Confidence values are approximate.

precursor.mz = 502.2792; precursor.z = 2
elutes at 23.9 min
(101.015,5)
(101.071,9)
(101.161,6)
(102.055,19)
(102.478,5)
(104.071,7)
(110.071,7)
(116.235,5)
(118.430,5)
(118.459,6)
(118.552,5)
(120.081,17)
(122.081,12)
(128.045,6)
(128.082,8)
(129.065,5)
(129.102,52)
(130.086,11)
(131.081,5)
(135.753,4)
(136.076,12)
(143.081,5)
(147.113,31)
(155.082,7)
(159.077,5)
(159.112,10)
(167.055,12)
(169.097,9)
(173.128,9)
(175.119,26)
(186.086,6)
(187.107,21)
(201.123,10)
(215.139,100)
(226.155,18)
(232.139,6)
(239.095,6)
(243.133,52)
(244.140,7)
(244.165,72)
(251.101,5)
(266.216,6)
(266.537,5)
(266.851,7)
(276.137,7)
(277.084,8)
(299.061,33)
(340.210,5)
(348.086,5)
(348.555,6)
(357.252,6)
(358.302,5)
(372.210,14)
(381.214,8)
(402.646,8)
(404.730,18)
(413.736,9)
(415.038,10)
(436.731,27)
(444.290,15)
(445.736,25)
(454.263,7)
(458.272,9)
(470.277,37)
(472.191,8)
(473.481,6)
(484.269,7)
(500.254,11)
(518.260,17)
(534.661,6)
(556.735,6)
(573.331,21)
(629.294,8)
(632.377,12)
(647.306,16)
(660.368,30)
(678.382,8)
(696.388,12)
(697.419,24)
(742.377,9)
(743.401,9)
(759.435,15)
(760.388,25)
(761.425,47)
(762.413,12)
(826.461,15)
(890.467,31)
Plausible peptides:
- LEEM(+15.99)KLPK (99%)
PTMs: oxidation on M4
Calculated mass: 1002.5420 Da
Error: +1.9 ppm
Cleavages seen: 6 of 7
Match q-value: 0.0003
Observed mass: 1002.544 Da
Fragment matches: 147.113: y1 | 244.165: y2 | 357.252: y3 | 632.377: y5 | 761.425: y6 | 381.214: y6++ | 890.467: y7 | 445.736: y7++ | 243.133: b2 | 647.306: b5 | 760.388: b6 | 129.102: y1-H2O | 130.086: y1-NH3 | 226.155: y2-H2O | 697.419: y6-CH4SO | 743.401: y6-H2O | 372.210: y6-H2O++ | 826.461: y7-CH4SO | 413.736: y7-CH4SO++ | 436.731: y7-H2O++ | 629.294: b5-H2O | 696.388: b6-CH4SO | 742.377: b6-H2O | 215.139: a2 | 470.277: p-CH4SO++ | 102.055: immonium E

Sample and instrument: Sample: Marchantia polymorpha. Sample conditions: run type: fraction series; material: thallus with rhizoids; pooled conditions: Tak-1, Tak-2, Mpfer-1, Mpmri-1; extract: strong cation exchange fractionation; fraction: SCX fraction 6. The proteins were cleaved with trypsin. MS instrument: Q Exactive Plus | fragmentation: HCD.